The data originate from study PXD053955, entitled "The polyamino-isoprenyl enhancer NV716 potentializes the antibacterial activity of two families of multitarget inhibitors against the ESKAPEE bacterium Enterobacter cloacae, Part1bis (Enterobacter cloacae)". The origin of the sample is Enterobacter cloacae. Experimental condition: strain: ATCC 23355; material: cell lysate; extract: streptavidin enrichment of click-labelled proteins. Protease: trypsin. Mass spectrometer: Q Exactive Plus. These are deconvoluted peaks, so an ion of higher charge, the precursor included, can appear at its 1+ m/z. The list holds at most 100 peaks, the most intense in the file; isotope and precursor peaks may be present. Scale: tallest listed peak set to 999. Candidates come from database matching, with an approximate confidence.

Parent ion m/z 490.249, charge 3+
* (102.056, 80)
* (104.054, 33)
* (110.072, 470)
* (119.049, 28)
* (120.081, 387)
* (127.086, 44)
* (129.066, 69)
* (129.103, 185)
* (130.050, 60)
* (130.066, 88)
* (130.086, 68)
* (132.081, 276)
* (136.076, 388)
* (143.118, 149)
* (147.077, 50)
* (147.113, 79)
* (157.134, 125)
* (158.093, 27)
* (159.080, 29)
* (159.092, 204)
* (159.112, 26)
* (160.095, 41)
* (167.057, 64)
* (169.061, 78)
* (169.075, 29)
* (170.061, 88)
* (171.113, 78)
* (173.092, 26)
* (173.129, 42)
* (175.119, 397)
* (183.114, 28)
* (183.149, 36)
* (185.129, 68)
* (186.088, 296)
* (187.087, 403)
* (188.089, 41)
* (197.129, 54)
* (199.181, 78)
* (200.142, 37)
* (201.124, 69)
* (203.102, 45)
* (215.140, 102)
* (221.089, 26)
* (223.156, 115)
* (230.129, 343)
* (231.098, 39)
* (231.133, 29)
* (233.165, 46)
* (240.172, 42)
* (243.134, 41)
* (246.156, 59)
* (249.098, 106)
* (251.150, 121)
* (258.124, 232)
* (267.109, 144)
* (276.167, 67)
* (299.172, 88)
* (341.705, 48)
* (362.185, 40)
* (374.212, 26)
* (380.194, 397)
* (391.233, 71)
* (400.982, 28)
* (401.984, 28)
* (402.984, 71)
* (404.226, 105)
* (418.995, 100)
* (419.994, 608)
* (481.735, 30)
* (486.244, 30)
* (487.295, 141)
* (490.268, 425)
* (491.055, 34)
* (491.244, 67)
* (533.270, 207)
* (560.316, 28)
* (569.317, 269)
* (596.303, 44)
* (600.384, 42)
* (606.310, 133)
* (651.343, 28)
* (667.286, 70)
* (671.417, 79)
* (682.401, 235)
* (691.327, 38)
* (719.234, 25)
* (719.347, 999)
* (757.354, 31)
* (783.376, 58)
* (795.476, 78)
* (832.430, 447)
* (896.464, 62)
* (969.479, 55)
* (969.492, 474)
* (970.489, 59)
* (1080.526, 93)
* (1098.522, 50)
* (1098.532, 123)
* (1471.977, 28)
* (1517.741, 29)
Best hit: AWIEHIWEQTR - 0.99
Mods: none | Elemental formula: C68H97N19O18 | Calculated monoisotopic mass: 1467.7259 Da | Intensity explained: 40% | Bonds covered: 9 of 10 | Precursor neutral mass: 1467.725 Da
Identified fragments:
- 102.056: imm. E
- 110.072: imm. H
- 158.093: y1-NH3
- 159.092: imm. W
- 160.095: imm. W M+1
- 175.119: y1
- 230.129: a2
- 231.133: a2 M+1
- 258.124: b2
- 276.167: y2
- 362.185: IEH-H2O internal
- 380.194: IEH internal
- 404.226: y3
- 533.270: y4
- 606.310: y9(2+)
- 719.347: y5
- 832.430: y6
- 969.492: y7
- 970.489: y7 M+1
- 1080.526: y8-H2O
- 1098.532: y8